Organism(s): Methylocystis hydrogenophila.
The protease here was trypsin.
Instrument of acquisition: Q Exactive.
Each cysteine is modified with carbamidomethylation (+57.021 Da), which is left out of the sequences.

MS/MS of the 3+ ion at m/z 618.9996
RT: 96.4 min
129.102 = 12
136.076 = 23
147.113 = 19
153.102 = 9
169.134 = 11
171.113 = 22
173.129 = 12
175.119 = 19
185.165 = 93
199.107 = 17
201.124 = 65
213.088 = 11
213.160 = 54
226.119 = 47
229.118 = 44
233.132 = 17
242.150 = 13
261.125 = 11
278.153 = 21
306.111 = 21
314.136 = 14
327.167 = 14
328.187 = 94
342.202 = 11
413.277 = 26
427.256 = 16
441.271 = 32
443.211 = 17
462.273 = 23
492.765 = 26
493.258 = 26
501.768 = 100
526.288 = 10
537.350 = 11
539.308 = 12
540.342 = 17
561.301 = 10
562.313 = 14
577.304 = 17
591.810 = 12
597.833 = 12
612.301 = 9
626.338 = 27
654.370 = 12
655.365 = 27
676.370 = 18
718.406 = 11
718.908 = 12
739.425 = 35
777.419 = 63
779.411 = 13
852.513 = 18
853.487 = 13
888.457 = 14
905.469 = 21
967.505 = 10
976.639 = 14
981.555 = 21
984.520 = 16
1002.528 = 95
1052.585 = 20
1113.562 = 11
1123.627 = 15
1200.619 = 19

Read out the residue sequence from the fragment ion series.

For the precursor at m/z 618.9996 in charge state 3+, the neutral mass is 1853.977 Da.

y ions in order from the C-terminus, measured from water plus a proton (19.018):
y1 147.113: +128.095 = K
y2 278.153: +131.040 = M
y4 462.273: +184.120 = a gap consistent with A + L/I
y5 577.304: +115.031 = D
y6 676.370: +99.066 = V
y7 777.419: +101.049 = T
y8 905.469: +128.050 = Q
y9 1002.528: +97.059 = P
y11 1200.619: +198.091 = a gap consistent with P + T
What is left from the last y ion to MH+: 654.37 = unidentified residues

b ions in order from the N-terminus, measured from a proton (1.007):
b2 213.160: +212.153 = a gap consistent with L/I + V
b3 328.187: +115.027 = D
b4 441.271: +113.084 = L/I
b5 540.342: +99.071 = V
b6 655.365: +115.023 = D

These singly charged ions give only part of the sequence: [212.153]DLVD[198.091]PQTVD[184.120]MK. Any L could be I.

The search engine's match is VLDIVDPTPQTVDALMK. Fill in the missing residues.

212.153: VL, 212.152 by calculation
198.091: PT, 198.100 by calculation
184.120: AL, 184.121 by calculation
Calculated mass 1853.981 Da; observed 1853.977 Da.

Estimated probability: 99%
Peak annotations: y9 2+ at 501.768, y9 at 1002.528, b3 at 328.187, a2 at 185.165, internal TV at 201.124, y7 at 777.419, b2 at 213.160, internal PQ at 226.119, internal LD at 229.118, b4 at 441.271, b6 at 655.365, y9-NH3 2+ at 493.258, a4 at 413.277, y9-H2O 2+ at 492.765, y4 at 462.273, internal PT-CO at 171.113, y8 at 905.469, y2 at 278.153, y11 at 1200.619, y1 at 147.113, y6 at 676.370, y5 at 577.304, internal DIVD at 443.211, b5 at 540.342, internal PT at 199.107, y9-H2O at 984.520, internal DPT at 314.136, internal TPQ at 327.167, y8-NH3 at 888.457, y1-H2O at 129.102, internal TV-CO at 173.129, y11-H2O 2+ at 591.810, internal LDI at 342.202, internal DP at 213.088, y2-NH3 at 261.125, internal PQTVDA at 612.301